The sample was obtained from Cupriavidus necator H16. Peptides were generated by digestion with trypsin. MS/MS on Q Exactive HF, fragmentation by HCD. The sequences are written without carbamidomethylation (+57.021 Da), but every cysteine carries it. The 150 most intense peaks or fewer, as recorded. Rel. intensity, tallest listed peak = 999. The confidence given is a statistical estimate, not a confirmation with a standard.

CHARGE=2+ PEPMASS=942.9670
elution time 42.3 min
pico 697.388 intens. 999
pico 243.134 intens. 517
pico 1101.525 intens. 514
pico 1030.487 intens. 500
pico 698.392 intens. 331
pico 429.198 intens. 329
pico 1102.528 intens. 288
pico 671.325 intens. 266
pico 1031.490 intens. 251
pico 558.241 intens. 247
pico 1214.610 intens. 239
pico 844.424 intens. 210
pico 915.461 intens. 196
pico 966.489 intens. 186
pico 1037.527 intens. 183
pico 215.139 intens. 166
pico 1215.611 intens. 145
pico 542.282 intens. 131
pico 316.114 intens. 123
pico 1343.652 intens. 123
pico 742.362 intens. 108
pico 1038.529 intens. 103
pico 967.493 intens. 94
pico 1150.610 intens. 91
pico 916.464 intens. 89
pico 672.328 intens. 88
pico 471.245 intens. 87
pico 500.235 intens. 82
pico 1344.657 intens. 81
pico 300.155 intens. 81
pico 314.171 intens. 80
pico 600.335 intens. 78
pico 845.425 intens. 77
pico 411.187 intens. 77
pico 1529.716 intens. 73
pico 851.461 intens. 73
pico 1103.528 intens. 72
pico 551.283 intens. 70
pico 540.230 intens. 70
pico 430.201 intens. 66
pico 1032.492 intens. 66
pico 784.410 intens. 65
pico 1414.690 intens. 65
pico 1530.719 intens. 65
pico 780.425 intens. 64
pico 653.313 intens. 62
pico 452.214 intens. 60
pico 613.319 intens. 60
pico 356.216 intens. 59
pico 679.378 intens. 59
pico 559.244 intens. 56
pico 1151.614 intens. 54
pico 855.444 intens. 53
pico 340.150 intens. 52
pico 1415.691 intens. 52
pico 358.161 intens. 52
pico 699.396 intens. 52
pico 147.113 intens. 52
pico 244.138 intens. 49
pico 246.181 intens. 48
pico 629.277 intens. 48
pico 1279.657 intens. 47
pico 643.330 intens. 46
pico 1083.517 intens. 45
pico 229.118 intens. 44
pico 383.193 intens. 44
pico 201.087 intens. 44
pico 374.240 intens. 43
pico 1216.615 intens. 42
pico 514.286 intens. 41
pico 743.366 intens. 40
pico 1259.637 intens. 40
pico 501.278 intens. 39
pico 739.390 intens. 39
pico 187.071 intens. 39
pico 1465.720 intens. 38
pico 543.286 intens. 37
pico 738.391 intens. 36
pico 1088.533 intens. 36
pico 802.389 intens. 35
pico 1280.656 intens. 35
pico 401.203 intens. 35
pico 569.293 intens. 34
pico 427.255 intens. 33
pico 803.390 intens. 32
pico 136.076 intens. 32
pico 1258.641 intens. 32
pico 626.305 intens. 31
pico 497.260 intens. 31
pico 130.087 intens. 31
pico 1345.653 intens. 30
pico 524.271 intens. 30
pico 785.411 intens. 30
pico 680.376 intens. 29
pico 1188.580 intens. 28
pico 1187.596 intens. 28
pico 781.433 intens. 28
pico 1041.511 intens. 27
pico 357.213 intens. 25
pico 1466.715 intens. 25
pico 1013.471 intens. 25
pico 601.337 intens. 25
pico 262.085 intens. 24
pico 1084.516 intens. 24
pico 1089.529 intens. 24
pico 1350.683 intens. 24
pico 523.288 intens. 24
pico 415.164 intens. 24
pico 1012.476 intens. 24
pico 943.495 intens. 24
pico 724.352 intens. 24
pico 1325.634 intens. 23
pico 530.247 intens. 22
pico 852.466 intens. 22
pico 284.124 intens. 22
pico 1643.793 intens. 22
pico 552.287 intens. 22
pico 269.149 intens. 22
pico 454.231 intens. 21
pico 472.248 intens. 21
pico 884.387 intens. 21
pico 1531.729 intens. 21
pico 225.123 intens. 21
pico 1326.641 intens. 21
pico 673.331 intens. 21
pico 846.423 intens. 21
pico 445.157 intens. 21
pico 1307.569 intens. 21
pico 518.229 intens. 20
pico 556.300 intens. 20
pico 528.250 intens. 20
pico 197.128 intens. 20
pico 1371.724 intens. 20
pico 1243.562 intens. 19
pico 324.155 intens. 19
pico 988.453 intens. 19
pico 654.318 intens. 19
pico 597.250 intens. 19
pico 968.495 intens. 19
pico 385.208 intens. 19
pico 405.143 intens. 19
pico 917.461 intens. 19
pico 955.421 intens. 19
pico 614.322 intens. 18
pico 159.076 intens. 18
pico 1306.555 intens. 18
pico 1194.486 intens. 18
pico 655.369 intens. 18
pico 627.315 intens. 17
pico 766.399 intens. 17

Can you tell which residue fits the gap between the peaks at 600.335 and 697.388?
Peak-to-peak difference 97.053; matches proline (P), residue mass 97.053.

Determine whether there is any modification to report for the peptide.
Yes, deamidation on N9 and oxidation on M11.

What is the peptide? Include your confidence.
IEIDAELAN(+0.98)AM(+15.99)PPEQVK [high, 99%]

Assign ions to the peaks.
y1: 147.113
y2: 246.181
y3: 374.240
y5: 600.335
y6: 697.388
y7: 844.424
y8: 915.461
y9: 1030.487
y10: 1101.525
y11: 1214.610
y12: 1343.652
y13: 1414.690
y14: 1529.716
b2: 243.134
b3: 356.216
b4: 471.245
b5: 542.282
b6: 671.325
b7: 784.410
b8: 855.444
b10: 1041.511
y1-17: 130.087
y3-17: 357.213
y6-18: 679.378
y7-64: 780.425
y8-64: 851.461
y9-64: 966.489
y9-18: 1012.476
y10-64: 1037.527
y10-18: 1083.517
y11-64: 1150.610
y12-64: 1279.657
y12-18: 1325.634
y13-64: 1350.683
y14-64: 1465.720
b2-18: 225.123
b5-18: 524.271
b6-18: 653.313
b7-18: 766.399
a2: 215.139
a5: 514.286
a6: 643.330
int. DA-28: 159.076
int. DA: 187.071
int. AE: 201.087
int. ID: 229.118
int. IDA: 300.155
int. AEL: 314.171
int. DAE: 316.114
int. PPE: 324.155
int. EID-18: 340.150
int. EID: 358.161
int. AELA: 385.208
int. AN(+0.98)AM(+15.99): 405.143
int. EIDA: 429.198
int. PPEQ: 452.214
int. PEQV: 454.231
int. PPEQV: 551.283
b2 isotope: 244.138
int. EIDA isotope: 430.201
b4 isotope: 472.248
b5 isotope: 543.286
int. PPEQV isotope: 552.287
y5 isotope: 601.337
b6-18 isotope: 654.318
b6 isotope: 672.328
b6 2nd isotope: 673.331
y6-18 isotope: 680.376
y6 isotope: 698.392
y6 2nd isotope: 699.396
y7-64 isotope: 781.433
b7 isotope: 785.411
y7 isotope: 845.425
y7 2nd isotope: 846.423
y8-64 isotope: 852.466
y8 isotope: 916.464
y8 2nd isotope: 917.461
y9-64 isotope: 967.493
y9-64 2nd isotope: 968.495
y9-18 isotope: 1013.471
y9 isotope: 1031.490
y9 2nd isotope: 1032.492
y10-64 isotope: 1038.529
y10-18 isotope: 1084.516
y10 isotope: 1102.528
y10 2nd isotope: 1103.528
y11-64 isotope: 1151.614
y11 isotope: 1215.611
y11 2nd isotope: 1216.615
y12-64 isotope: 1280.656
y12-18 isotope: 1326.641
y12 isotope: 1344.657
y12 2nd isotope: 1345.653
y13 isotope: 1415.691
y14-64 isotope: 1466.715
y14 isotope: 1530.719
y14 2nd isotope: 1531.729